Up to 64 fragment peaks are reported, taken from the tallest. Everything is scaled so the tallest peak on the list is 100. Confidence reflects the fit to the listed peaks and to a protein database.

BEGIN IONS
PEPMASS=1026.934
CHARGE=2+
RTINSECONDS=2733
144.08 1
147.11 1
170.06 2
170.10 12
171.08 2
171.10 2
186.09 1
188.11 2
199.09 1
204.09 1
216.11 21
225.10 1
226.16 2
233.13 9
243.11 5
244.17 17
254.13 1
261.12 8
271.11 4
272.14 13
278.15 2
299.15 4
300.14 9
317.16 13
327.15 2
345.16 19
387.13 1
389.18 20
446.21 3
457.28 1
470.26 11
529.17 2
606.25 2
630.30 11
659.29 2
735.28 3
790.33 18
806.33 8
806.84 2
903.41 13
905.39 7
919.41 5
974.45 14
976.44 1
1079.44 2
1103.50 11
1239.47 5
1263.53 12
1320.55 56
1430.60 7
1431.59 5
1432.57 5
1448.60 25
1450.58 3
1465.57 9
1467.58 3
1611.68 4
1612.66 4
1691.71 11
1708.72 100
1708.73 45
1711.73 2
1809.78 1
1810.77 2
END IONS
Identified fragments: 147.11: y1; 244.17: y2; 470.26: y4; 630.30: y5; 790.33: y6; 903.41: y7; 974.45: y8; 1103.50: y9; 1263.53: y10; 1320.55: y11; 1448.60: y12; 1611.68: y13; 1708.72: y14; 1809.78: y15; 905.39: y15 2+; 345.16: b2; 1079.44: b8; 226.16: y2-H2O; 1430.60: y12-H2O; 1431.59: y12-NH3; 1691.71: y14-NH3; 327.15: b2-H2O; 216.11: a1; 317.16: a2; 186.09: internal QG; 233.13: internal PY-CO; 261.12: internal PY; 387.13: internal C[Carbamidomethyl]PE; 389.18: internal PYQ; 446.21: internal PYQG; 735.28: internal PYQGC[Carbamidomethyl]E
Sequences that fit:
1. [Carbamidomethyl]-WTPYQGC[Carbamidomethyl]EALC[Carbamidomethyl]C[Carbamidomethyl]PEPK: 85%
Modified residues: carbamidomethylation on the N-terminus, carbamidomethylation on C7, carbamidomethylation on C11 and carbamidomethylation on C12; Formula: C88H129N23O28S3; Monoisotopic mass: 2051.8540 Da; Bonds covered: 14 of 15; Protein match: C4b-binding protein alpha chain (C4BPA, P04003); Residues: 354-369; Protein's organism: Homo sapiens; Measured neutral mass: 2051.853 Da

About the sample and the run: Taxon: Homo sapiens. Sample details: material: laser-microdissected glomeruli (FFPE kidney biopsy); clinical group: dense deposit disease. Digest: trypsin.